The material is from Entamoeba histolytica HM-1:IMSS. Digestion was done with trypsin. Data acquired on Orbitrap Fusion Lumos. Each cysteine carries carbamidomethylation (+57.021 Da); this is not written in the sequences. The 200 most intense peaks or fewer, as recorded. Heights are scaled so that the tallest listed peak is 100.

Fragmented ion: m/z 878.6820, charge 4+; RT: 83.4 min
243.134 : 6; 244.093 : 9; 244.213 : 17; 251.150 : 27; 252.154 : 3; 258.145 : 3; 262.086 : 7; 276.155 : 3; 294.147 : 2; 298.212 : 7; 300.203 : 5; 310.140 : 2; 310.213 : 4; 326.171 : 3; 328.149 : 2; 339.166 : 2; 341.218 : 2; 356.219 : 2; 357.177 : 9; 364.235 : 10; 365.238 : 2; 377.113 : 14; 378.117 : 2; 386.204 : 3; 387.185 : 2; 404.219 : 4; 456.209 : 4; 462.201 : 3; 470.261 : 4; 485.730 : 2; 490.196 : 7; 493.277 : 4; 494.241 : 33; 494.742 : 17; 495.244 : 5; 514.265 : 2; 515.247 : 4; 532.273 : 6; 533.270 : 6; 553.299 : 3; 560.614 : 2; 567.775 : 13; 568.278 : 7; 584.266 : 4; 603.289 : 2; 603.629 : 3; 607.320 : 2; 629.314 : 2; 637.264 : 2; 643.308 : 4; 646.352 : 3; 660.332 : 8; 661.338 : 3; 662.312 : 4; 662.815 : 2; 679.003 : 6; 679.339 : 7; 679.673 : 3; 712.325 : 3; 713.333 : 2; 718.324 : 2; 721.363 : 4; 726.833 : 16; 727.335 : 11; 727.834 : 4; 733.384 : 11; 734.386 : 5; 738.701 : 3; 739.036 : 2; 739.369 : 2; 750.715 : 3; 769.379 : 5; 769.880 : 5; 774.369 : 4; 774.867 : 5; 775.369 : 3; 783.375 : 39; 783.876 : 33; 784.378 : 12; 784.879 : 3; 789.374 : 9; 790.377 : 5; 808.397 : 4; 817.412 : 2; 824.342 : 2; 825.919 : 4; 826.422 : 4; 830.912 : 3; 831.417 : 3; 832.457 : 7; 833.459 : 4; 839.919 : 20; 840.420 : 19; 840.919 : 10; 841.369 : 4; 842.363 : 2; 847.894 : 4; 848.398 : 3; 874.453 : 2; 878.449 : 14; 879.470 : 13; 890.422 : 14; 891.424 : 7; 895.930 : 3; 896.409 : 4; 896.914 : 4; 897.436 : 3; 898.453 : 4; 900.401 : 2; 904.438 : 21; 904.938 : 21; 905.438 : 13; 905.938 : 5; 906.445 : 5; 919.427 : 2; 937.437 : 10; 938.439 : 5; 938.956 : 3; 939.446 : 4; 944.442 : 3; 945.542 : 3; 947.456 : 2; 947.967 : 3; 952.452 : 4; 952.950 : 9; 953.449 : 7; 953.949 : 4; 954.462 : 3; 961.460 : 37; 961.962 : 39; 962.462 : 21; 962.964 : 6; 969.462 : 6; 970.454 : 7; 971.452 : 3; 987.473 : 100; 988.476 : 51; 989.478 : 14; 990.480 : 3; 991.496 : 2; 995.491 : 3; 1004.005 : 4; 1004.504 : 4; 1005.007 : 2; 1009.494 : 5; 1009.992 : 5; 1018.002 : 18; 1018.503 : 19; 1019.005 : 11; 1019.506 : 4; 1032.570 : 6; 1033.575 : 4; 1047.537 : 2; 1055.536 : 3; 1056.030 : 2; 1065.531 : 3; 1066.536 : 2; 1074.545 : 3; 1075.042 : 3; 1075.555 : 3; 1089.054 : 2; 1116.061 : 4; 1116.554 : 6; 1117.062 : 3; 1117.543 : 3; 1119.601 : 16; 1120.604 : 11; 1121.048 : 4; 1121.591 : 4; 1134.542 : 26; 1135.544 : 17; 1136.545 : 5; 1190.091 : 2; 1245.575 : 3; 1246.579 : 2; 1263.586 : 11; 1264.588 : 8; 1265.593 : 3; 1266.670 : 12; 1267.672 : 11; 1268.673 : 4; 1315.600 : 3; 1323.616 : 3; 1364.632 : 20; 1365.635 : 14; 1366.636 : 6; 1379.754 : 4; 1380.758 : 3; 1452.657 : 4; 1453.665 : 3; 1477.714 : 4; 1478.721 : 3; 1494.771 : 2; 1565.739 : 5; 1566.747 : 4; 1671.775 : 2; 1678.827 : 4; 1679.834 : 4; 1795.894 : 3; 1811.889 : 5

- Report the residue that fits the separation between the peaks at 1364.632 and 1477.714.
  They sit 113.082 apart, and that matches leucine or isoleucine (L/I) (residue mass 113.084).

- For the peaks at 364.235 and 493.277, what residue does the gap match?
  Observed 129.042, residue mass 129.043, matched to glutamate (E).

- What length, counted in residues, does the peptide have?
  Residue count: 29.

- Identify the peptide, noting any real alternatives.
  IHIENNSEKEEELIENLLTEFPTEQQQEK
Confidence in the match: 0.99

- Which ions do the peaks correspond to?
  - internal-IE, 243.134
- internal-EN, 244.093
- b2, 251.150
- b2+i, 252.154
- y2-18, 258.145
- y2, 276.155
- internal-PTE-18, 310.140
- internal-PTE, 328.149
- internal-IEN-18, 339.166
- internal-NLL, 341.218
- internal-ELI, 356.219
- internal-IEN, 357.177
- b3, 364.235
- b3+i, 365.238
- y3-18, 386.204
- y3-17, 387.185
- internal-PTEQ, 456.209
- internal-LIEN, 470.261
- y8-17(2+), 485.730
- b4, 493.277
- y8(2+), 494.241
- y8(2+)+i, 494.742
- y8(2+)+2i, 495.244
- y4-18, 514.265
- y4-17, 515.247
- y4, 532.273
- y9(2+), 567.775
- y9(2+)+i, 568.278
- internal-PTEQQ, 584.266
- b15(3+), 603.289
- b15(3+)+i, 603.629
- b5, 607.320
- y5-17, 643.308
- y5, 660.332
- y5+i, 661.338
- b11(2+), 662.312
- b11(2+)+i, 662.815
- b17(3+), 679.003
- b17(3+)+i, 679.339
- b17(3+)+2i, 679.673
- internal-PTEQQQ, 712.325
- internal-PTEQQQ+i, 713.333
- b12-17(2+), 718.324
- b6, 721.363
- b12(2+), 726.833
- b12(2+)+i, 727.335
- b12(2+)+2i, 727.834
- b13-18(2+), 774.369
- b13-17(2+), 774.867
- b13-17(2+)+i, 775.369
- b13(2+), 783.375
- b13(2+)+i, 783.876
- b13(2+)+2i, 784.378
- b13(2+)+3i, 784.879
- y6, 789.374
- y6+i, 790.377
- b7, 808.397
- b14-18(2+), 830.912
- b14-18(2+)+i, 831.417
- b14(2+), 839.919
- b14(2+)+i, 840.420
- b14(2+)+2i, 840.919
- y7, 890.422
- y7+i, 891.424
- b15-17(2+), 895.930
- b15(2+), 904.438
- b15(2+)+i, 904.938
- b15(2+)+2i, 905.438
- b15(2+)+3i, 905.938
- b8-18, 919.427
- b8, 937.437
- b8+i, 938.439
- b8+2i, 939.446
- b16-18(2+), 952.452
- b16-17(2+), 952.950
- b16-17(2+)+i, 953.449
- b16-17(2+)+2i, 953.949
- b16(2+), 961.460
- b16(2+)+i, 961.962
- b16(2+)+2i, 962.462
- b16(2+)+3i, 962.964
- y8-18, 969.462
- y8-17, 970.454
- y8-17+i, 971.452
- y8, 987.473
- y8+i, 988.476
- y8+2i, 989.478
- y8+3i, 990.480
- b17-17(2+), 1009.494
- b17-17(2+)+i, 1009.992
- b17(2+), 1018.002
- b17(2+)+i, 1018.503
- b17(2+)+2i, 1019.005
- b17(2+)+3i, 1019.506
- b9, 1065.531
- b9+i, 1066.536
- b18(2+), 1074.545
- b18(2+)+i, 1075.042
- b19-18(2+), 1116.061
- b19-18(2+)+i, 1116.554
- b19-18(2+)+2i, 1117.062
- y9, 1134.542
- y9+i, 1135.544
- y9+2i, 1136.545
- y10-18, 1245.575
- y10-18+i, 1246.579
- y10, 1263.586
- y10+i, 1264.588
- y10+2i, 1265.593
- b11, 1323.616
- y11, 1364.632
- y11+i, 1365.635
- y11+2i, 1366.636
- b12, 1452.657
- b12+i, 1453.665
- y12, 1477.714
- y12+i, 1478.721
- b13, 1565.739
- b13+i, 1566.747
- b14, 1678.827
- b14+i, 1679.834
Further peaks fit a co-eluting peptide: M(ox)NDLFSSLVSLETQR, 2+, precursor 878.43. Ions: b2 262.086, b3 377.113, b4 490.196, y4 533.270, b5 637.264, y5 646.352, y6 733.384, y7 832.457, y8 945.542, y9 1032.570, y10 1119.601, y11 1266.670, y12 1379.754, y13 1494.771